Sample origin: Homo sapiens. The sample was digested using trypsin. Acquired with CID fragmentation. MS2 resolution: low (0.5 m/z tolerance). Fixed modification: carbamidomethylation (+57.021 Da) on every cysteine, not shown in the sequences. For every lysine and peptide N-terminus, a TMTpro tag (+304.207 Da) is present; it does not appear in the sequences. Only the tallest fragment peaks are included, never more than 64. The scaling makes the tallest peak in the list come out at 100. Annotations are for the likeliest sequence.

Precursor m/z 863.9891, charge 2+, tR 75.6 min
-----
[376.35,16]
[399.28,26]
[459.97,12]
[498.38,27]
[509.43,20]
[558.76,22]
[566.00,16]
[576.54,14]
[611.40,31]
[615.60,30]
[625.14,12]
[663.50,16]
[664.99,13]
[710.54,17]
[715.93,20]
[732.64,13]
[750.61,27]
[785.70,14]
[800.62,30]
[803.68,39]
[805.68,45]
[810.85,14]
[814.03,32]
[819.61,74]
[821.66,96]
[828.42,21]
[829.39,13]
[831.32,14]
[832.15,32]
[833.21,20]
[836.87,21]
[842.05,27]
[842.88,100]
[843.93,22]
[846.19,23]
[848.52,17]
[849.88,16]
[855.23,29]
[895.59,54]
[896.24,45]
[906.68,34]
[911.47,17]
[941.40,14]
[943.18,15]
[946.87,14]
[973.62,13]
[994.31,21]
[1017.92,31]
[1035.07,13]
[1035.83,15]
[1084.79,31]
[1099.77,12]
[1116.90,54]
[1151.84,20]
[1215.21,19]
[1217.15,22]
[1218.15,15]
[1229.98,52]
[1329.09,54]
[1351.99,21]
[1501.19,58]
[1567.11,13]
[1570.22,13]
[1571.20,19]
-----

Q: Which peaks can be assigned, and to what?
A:
* 399.28 = y4
* 498.38 = y5 +V
* 611.40 = y6 +L
* 710.54 = y7 +V
* 906.68 = y9 +PV
* 1151.84 = y12 +SSA
* 1351.99 = y14 +SL
* 376.35 = b1 +A
* 576.54 = b3 +SL
* 663.50 = b4 +S
* 750.61 = b5 +S
* 821.66 = b6 +A
* 1017.92 = b8 +PV
* 1116.90 = b9 +V
* 1229.98 = b10 +L
* 1329.09 = b11 +V
* 1501.19 = b13 +GD
* 819.61 = b14++ +H
* 732.64 = b5-H2O
* 803.68 = b6-H2O
* 855.23 = precursor-H2O++

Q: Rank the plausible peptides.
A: ASLSSAPVVLVGDHA - 99%